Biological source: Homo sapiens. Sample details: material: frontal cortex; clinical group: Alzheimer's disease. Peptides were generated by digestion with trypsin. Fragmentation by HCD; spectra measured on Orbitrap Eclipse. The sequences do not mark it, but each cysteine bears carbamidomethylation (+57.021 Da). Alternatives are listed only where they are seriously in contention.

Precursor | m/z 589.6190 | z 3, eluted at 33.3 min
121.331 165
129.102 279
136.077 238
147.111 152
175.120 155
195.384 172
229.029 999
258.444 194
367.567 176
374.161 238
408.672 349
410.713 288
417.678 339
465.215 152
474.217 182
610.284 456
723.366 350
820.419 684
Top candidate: SQHQHESLPLAYNDK (90%)
Monoisotopic mass: 1765.8384 Da
Precursor mass error: -1.8 ppm
Explained intensity: 67%
Protein's organism: Homo sapiens
Stretches of unproven order: S1-E6, A11-D14
Ions assigned:
mz,ion
820.419,y(7)
610.284,y(5)
723.366,y(6)
408.672,b(7)-H2O(2+)
417.678,b(7)(2+)
410.713,y(7)(2+)
129.102,y(1)-H2O
136.077,imm Y
374.161,b(6)(2+)
474.217,b(8)(2+)
465.215,b(8)-H2O(2+)
147.111,y(1)